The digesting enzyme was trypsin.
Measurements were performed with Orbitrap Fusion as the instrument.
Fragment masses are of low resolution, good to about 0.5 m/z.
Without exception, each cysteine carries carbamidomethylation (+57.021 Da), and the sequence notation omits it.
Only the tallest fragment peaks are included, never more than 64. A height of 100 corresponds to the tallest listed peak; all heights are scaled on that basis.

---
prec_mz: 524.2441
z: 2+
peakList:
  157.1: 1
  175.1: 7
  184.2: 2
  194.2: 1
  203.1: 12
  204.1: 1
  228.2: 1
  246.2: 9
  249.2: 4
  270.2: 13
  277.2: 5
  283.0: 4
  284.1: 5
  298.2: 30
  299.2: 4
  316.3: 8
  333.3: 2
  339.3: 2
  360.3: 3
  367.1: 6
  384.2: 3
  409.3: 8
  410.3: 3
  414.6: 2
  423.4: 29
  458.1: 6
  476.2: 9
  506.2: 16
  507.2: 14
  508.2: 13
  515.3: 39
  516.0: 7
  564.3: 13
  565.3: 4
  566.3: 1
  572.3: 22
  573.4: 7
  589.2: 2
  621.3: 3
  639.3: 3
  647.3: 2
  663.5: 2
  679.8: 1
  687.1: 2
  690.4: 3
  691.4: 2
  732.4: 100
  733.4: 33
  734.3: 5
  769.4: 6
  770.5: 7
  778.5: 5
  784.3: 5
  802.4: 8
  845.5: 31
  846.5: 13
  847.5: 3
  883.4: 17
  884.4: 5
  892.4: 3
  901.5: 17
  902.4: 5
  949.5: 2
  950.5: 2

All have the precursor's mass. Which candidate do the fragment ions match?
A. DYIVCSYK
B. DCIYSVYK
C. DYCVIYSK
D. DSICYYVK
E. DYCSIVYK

D: DSICYYVK.

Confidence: firm
Peak annotations: y(2) (246.2) | y(3) (409.3) | y(4) (572.3) | y(5) (732.4) | y(6) (845.5) | y(6)^2 (423.4) | b(2) (203.1) | b(3) (316.3) | b(4) (476.2) | b(5) (639.3) | b(6) (802.4) | b(7) (901.5) | y(2)-H2O (228.2) | b(3)-H2O (298.2) | b(5)-H2O (621.3) | b(6)-H2O (784.3) | b(7)-H2O (883.4) | a(2) (175.1) | prec-H2O^2 (515.3) | y(3) isotope (410.3) | y(4) isotope (573.4) | y(5) isotope (733.4) | y(6) isotope (846.5) | b(7)-H2O isotope (884.4) | b(7) isotope (902.4)